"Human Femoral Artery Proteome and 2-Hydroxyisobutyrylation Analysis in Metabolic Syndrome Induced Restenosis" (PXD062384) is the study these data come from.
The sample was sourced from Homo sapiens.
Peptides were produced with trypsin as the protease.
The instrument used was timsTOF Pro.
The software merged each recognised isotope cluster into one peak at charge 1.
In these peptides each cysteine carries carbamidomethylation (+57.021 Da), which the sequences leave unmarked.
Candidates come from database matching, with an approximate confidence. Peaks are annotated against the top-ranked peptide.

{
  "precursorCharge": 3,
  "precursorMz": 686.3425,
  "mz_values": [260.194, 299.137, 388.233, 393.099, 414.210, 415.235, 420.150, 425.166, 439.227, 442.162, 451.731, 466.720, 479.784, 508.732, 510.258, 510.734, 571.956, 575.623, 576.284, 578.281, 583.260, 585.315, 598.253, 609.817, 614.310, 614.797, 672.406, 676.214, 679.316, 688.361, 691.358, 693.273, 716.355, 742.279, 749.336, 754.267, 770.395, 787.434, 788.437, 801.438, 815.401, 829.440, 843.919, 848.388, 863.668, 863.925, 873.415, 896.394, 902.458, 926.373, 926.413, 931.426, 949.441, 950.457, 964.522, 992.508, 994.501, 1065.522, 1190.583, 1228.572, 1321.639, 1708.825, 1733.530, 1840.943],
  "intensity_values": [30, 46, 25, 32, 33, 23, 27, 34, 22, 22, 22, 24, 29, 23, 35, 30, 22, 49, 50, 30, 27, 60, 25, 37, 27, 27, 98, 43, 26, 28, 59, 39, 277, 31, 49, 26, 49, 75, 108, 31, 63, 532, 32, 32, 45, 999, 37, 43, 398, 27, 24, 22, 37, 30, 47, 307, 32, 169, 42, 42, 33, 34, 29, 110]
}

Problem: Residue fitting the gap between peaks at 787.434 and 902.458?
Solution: A gap of 115.024 fits aspartate (D), residue mass 115.027.

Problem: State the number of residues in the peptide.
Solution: Residues: 17.

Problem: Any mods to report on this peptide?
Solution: Nope.

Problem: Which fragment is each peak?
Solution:
260.194	y2
672.406	y6
787.434	y7
902.458	y8
451.731	y8^2+
1065.522	y9
1228.572	y10
614.797	y10^2+
585.315	b5
716.355	b6
829.440	b7
992.508	b8
578.281	b9^2+
770.395	y7-NH3
688.361	a6
442.162	YYD internal

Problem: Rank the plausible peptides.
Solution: LRPMSMLYYDDGQNIIK
Certainty: 99%
Competing matches: -

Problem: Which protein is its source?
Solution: Inhibin beta A chain (INHBA, P08476), residues 396 to 412.

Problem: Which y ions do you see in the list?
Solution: y2, y6, y7, y8, y9 and y10.

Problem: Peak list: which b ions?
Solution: b5, b6, b7, b8 and b9.

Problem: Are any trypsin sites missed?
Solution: Zero.